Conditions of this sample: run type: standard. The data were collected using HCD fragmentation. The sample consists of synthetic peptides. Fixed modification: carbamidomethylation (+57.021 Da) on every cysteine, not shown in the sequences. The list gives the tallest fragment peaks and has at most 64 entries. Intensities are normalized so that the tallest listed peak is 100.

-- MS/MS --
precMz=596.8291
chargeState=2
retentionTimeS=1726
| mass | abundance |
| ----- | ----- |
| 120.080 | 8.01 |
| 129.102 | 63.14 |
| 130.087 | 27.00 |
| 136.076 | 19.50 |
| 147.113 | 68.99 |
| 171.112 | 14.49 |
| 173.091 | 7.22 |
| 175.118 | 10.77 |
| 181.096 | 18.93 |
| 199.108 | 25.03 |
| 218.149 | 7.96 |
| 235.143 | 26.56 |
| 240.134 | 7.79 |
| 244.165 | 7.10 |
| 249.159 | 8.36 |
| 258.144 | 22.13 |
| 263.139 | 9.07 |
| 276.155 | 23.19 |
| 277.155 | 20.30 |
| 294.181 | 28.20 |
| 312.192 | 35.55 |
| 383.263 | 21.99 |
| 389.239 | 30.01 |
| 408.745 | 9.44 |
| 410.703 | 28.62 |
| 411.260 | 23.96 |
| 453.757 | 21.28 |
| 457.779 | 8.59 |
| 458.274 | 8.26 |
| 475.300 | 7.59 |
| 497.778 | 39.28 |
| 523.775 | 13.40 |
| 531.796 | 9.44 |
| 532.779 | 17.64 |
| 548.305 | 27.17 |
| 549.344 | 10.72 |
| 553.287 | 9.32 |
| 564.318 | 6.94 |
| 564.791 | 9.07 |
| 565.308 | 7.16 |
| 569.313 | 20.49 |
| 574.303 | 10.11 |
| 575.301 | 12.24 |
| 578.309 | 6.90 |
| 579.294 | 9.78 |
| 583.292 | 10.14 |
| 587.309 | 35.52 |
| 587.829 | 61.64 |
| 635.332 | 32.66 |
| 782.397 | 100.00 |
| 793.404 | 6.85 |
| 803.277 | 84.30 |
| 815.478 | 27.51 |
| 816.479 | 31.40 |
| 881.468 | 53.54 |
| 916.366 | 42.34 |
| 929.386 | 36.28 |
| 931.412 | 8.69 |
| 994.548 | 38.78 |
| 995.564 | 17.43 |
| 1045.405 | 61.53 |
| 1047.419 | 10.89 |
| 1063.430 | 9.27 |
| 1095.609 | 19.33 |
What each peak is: 120.080 immonium F | 129.102 y1-H2O | 130.087 y1-NH3 | 147.113 y1 | 171.112 a2 | 173.091 internal AT | 181.096 b2-H2O | 199.108 b2 | 294.181 b3-H2O | 312.192 b3 | 383.263 a4 | 411.260 b4 | 458.274 y4-NH3 | 475.300 y4 | 497.778 y8++ | 523.775 b9++ | 548.305 y9++ | 587.829 parent-H2O++ | 635.332 y5 | 782.397 y6 | 881.468 y7 | 994.548 y8 | 1095.609 y9
Match: PTLVFCATRK
Match confidence: 0.99
PTMs: only the fixed ones
Elemental formula: C53H89N15O14S
Calculated mass: 1191.6434 Da
Explained intensity: 49%
Bond coverage: 7 of 9